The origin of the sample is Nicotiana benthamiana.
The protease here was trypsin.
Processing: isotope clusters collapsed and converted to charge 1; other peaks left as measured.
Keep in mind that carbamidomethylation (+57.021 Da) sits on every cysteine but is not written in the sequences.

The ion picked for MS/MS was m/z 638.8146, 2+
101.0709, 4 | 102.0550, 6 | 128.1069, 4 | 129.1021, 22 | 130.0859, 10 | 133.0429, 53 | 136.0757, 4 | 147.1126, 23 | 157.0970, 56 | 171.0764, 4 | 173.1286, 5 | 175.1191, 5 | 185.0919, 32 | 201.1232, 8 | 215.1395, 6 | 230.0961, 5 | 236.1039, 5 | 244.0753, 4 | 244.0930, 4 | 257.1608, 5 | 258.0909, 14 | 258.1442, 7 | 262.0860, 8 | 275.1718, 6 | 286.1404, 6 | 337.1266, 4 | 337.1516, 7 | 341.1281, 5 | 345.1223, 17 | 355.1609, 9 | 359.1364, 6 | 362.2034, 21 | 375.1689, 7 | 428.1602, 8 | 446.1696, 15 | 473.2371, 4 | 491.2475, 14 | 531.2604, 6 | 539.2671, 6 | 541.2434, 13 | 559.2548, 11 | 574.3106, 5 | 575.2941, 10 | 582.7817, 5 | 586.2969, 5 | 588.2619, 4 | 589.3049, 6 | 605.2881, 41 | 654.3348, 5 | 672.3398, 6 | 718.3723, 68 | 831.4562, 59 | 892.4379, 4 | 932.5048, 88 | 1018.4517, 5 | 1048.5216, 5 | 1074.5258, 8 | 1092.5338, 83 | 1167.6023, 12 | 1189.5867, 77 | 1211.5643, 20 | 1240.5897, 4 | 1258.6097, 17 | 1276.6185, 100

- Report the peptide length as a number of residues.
  It contains 11 residues.

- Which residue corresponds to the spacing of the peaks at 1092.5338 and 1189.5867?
  Here the gap is 97.0529, a match for proline (P) with its residue mass of 97.0528.

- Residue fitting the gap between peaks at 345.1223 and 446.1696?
  The residue matching the gap of 101.0473 is threonine (T), residue mass 101.0477.

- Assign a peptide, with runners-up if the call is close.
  {"SPCTLINESQK": "99%"}

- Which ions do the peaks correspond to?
  Q immonium	101.07
E immonium	102.06
y1-H2O	129.10
y1-NH3	130.09
C(cam) immonium	133.04
y1	147.11
a2	157.10
b2	185.09
int TL	215.14
int PC-CO	230.10
int CT-H2O	244.08
int NE	244.09
y2-H2O	257.16
int PC	258.09
y2-NH3	258.14
int CT	262.09
y2	275.17
int PCT-H2O	341.13
b3	345.12
int PCT	359.14
y3	362.20
int CTL	375.17
b4-H2O	428.16
b4	446.17
y4-H2O	473.24
y4	491.25
a5	531.26
b5-H2O	541.24
b5	559.25
y10-H2O++	586.30
y5-NH3	588.26
y5	605.29
b6	672.34
y6	718.37
y7	831.46
y8	932.50
y9-H2O	1074.53
y9	1092.53
y10	1189.59
p	1276.62

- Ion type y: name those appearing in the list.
  y1, y2, y3, y4, y5, y6, y7, y8, y9 and y10.

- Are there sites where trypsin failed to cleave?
  No missed sites.

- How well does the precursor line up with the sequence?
  The error is +1.4 ppm relative to the theoretical m/z of 638.8137.

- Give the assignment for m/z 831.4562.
  It is y7 at m/z 831.4562: the last 7 residues (LINESQK), charge 1+.